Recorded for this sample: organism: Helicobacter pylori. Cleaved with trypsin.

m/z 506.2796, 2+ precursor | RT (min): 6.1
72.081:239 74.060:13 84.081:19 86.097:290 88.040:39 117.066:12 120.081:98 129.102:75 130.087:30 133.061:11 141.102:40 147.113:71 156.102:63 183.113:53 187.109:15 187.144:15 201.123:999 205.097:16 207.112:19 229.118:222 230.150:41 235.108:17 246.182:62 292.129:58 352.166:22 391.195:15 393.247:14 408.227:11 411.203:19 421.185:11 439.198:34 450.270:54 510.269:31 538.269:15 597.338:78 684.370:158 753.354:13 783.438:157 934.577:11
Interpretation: DIVSFGFVK
ID confidence: confident, 99%
PTMs: none; Monoisotopic mass: 1010.5437 Da; Matched intensity: 89%; Protein: Iron-sulfur cluster carrier protein (mrp, O24999); Organism: Helicobacter pylori; Order not shown by the fragments: D1-I2
Labelled peaks: 147.113 [y1], 246.182 [y2], 393.247 [y3], 450.270 [y4], 597.338 [y5], 684.370 [y6], 783.438 [y7], 229.118 [b2], 129.102 [y1-18], 130.087 [y1-17], 88.040 [a1], 201.123 [a2], 187.109 [int. VS], 205.097 [int. FG], 207.112 [int. SF-28], 235.108 [int. SF], 292.129 [int. SFG], 352.166 [int. FGF], 391.195 [int. VSFG], 439.198 [int. SFGF], 72.081 [imm. V], 84.081 [imm. K-17], 86.097 [imm. L/I], 120.081 [imm. F]